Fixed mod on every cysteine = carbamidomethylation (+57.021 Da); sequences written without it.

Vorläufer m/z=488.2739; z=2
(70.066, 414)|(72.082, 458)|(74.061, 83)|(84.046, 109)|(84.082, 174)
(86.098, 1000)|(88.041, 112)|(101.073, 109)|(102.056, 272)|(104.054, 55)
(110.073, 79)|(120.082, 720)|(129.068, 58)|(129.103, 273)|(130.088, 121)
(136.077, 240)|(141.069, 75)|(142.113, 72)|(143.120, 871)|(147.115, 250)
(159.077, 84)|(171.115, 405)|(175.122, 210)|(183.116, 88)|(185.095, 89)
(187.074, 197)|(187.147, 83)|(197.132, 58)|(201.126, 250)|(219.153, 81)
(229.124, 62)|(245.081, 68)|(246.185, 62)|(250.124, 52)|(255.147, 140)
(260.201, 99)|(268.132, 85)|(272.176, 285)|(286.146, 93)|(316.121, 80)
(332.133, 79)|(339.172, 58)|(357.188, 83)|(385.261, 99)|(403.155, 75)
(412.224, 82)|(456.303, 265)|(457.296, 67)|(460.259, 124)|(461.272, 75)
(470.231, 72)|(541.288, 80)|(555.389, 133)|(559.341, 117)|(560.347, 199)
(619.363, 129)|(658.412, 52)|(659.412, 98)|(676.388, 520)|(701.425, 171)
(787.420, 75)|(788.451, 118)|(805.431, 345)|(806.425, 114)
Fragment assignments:
ion	m/z
y1 +R	175.122
y2 +P	272.176
y3 +L	385.261
y4 +A	456.303
y5 +Y	619.363
y6 +G	676.388
y7 +E	805.431
b2 +GL	171.115
y2-17	255.147
y7-18	787.420
b4-18	339.172
a2	143.120
int EG-28	159.077
int EG	187.074
Imm-P	70.066
Imm-E-18	84.046
Imm-L/I	86.098
Imm-E	102.056
Imm-Y	136.077
Sequences that fit:
- GLEGYALPR (99%)
Modifications: none
Precursor mass error: +15.1 ppm
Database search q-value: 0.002
Source protein: DNA replication licensing factor MCM5 (MCM5, P33992)
Position in protein: 187-195
Organism: Homo sapiens
Peptide ends: one end was not made by the enzyme

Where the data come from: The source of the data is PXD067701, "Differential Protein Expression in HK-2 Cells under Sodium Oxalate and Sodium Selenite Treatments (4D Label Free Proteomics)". Source species: Homo sapiens. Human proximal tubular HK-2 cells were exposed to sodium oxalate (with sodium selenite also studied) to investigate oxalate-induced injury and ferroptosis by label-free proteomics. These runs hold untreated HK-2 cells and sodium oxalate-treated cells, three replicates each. The sample: strain: HK-2; material: cells; treatment: sodium oxalate. Protein digestion was performed with trypsin. These are HCD spectra acquired on Q Exactive.